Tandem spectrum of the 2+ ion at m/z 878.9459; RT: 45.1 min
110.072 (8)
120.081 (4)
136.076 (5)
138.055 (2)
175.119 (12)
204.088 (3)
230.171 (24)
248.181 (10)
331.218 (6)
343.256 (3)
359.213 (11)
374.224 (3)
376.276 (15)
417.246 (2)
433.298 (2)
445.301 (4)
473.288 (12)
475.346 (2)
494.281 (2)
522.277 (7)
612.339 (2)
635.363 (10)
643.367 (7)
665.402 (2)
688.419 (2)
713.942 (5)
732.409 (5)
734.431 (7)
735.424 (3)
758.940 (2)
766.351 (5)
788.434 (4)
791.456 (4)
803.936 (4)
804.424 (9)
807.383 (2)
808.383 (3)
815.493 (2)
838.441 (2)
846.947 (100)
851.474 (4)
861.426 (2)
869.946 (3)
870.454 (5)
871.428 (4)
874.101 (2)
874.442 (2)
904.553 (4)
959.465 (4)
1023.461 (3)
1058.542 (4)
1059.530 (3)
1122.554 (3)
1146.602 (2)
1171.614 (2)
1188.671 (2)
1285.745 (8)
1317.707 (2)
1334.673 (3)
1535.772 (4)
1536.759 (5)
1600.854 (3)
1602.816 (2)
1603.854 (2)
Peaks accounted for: 175.119 = y1, 417.246 = y3, 1023.461 = y8, 359.213 = b1, 522.277 = b2, 635.363 = b3, 734.431 = b4, 791.456 = b5, 959.465 = y8-CH4SO, 1171.614 = y10-CH4SO, 1334.673 = y11-CH4SO, 331.218 = a1, 494.281 = a2, 846.947 = prec-CH4SO++, 869.946 = prec-H2O++, 136.076 = imm(Y), 230.171 = intact tag, 870.454 = prec-H2O++ isotope
Putative peptide: [+229.1629]-EYIVGLC[+57.0215]M[+15.9949]EIER (prob. 99%)
Chemical formula: C73[13C]4H126N17[15N]O24S2 | Calculated mass: 1755.8738 Da | Error: +1.9 ppm | From protein: Coatomer subunit alpha (Copa, G3V6T1) | Measured neutral mass: 1755.877 Da | Order not shown by the fragments: L6-E9, I10-E11

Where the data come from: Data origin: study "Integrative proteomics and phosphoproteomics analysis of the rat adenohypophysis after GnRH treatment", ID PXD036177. In terms of species, the sample is from Rattus norvegicus. Recorded for this sample: material: adenohypophysis; multiplexed conditions: negative control and GnRH (gonadorelin) treated. Protease: trypsin. The measurements used Q Exactive HF as the mass spectrometer and HCD for fragmentation.